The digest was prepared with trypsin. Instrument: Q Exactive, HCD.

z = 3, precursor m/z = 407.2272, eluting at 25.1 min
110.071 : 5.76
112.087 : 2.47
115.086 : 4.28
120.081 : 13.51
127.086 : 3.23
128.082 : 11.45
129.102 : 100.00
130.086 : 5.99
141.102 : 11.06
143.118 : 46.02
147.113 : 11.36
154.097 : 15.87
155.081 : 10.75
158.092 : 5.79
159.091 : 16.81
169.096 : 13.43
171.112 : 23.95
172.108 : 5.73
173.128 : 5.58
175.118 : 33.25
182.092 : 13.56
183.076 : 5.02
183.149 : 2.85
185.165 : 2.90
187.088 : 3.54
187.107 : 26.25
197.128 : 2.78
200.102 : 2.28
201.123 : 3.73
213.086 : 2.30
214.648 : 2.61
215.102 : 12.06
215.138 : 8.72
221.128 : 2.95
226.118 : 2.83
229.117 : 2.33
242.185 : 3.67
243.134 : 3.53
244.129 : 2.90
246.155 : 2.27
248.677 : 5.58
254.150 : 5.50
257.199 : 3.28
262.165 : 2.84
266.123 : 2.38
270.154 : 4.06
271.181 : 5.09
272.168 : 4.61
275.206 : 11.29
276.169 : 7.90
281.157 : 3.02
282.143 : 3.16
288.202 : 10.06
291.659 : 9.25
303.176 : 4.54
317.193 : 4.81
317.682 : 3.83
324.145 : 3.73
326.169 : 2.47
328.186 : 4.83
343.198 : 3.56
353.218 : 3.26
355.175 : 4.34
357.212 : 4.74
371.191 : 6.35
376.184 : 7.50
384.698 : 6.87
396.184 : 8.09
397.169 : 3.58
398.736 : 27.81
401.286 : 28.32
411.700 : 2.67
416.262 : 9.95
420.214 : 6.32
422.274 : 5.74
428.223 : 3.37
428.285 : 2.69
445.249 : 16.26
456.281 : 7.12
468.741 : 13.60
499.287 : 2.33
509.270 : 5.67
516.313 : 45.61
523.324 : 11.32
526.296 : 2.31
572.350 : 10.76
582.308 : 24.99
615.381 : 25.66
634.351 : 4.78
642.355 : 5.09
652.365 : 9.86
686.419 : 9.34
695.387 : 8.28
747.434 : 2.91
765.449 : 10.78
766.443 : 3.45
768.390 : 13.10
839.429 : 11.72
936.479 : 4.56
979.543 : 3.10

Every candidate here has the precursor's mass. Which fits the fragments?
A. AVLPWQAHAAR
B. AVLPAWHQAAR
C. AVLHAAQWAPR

The answer is AVLPAWHQAAR, option B.

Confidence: almost certain, 99%
Assigned peaks: 175.12 = y1, 246.16 = y2, 317.19 = y3, 445.25 = y4, 582.31 = y5, 291.66 = y5(2+), 768.39 = y6, 384.70 = y6(2+), 839.43 = y7, 420.21 = y7(2+), 936.48 = y8, 468.74 = y8(2+), 171.11 = b2, 158.09 = y1-NH3, 428.22 = y4-NH3, 376.18 = y6-NH3(2+), 411.70 = y7-NH3(2+), 143.12 = a2, 355.18 = int PAW, 110.07 = imm(H), 112.09 = imm(R-NH3), 159.09 = imm(W)